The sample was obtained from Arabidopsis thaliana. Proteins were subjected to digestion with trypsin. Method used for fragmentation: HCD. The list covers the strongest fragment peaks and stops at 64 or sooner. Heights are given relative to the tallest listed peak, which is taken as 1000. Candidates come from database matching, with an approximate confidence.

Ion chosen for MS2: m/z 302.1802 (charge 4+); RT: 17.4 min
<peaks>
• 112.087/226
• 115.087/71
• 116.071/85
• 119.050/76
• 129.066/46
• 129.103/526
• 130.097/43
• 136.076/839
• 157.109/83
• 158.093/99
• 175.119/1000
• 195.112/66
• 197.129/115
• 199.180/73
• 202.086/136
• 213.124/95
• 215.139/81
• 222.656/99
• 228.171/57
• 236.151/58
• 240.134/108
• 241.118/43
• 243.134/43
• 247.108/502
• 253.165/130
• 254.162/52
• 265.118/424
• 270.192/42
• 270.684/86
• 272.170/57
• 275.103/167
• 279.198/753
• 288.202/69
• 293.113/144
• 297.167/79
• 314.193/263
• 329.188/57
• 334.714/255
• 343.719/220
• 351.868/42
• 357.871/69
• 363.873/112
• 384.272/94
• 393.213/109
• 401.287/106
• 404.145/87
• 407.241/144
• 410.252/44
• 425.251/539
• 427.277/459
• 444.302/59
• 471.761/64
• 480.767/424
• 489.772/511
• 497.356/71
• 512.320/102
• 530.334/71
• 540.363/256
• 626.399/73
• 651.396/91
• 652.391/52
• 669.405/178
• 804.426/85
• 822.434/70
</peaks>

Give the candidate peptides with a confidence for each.
  VKEYELLRR: 0.99

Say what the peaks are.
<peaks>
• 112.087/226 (imm R-NH3)
• 115.087/71 (n/a)
• 116.071/85 (n/a)
• 119.050/76 (n/a)
• 129.066/46 (n/a)
• 129.103/526 (n/a)
• 130.097/43 (n/a)
• 136.076/839 (imm Y)
• 157.109/83 (y1-H2O)
• 158.093/99 (y1-NH3)
• 175.119/1000 (y1)
• 195.112/66 (n/a)
• 197.129/115 (n/a)
• 199.180/73 (n/a)
• 202.086/136 (n/a)
• 213.124/95 (n/a)
• 215.139/81 (EL-CO internal)
• 222.656/99 (y3++)
• 228.171/57 (b2)
• 236.151/58 (n/a)
• 240.134/108 (n/a)
• 241.118/43 (n/a)
• 243.134/43 (EL internal)
• 247.108/502 (n/a)
• 253.165/130 (n/a)
• 254.162/52 (n/a)
• 265.118/424 (EY-CO internal)
• 270.192/42 (LR internal)
• 270.684/86 (y4-NH3++)
• 272.170/57 (n/a)
• 275.103/167 (EY-H2O internal)
• 279.198/753 (y4++)
• 288.202/69 (n/a)
• 293.113/144 (EY internal)
• 297.167/79 (n/a)
• 314.193/263 (y2-NH3)
• 329.188/57 (n/a)
• 334.714/255 (y5-H2O++)
• 343.719/220 (y5++)
• 351.868/42 (n/a)
• 357.871/69 (n/a)
• 363.873/112 (n/a)
• 384.272/94 (n/a)
• 393.213/109 (n/a)
• 401.287/106 (n/a)
• 404.145/87 (n/a)
• 407.241/144 (n/a)
• 410.252/44 (n/a)
• 425.251/539 (y6++)
• 427.277/459 (y3-NH3)
• 444.302/59 (y3)
• 471.761/64 (n/a)
• 480.767/424 (y7-H2O++)
• 489.772/511 (y7++)
• 497.356/71 (n/a)
• 512.320/102 (ELLR internal)
• 530.334/71 (n/a)
• 540.363/256 (y4-NH3)
• 626.399/73 (n/a)
• 651.396/91 (n/a)
• 652.391/52 (n/a)
• 669.405/178 (y5-NH3)
• 804.426/85 (n/a)
• 822.434/70 (n/a)
</peaks>

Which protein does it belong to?
Large ribosomal subunit protein uL5z (RPL11A, P42795), residues 88 to 96; it is shared, with other genes numbering 5.

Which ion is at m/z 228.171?
The annotation at m/z 228.171 is b2, which stands for the first 2 residues (VK), charge 1+.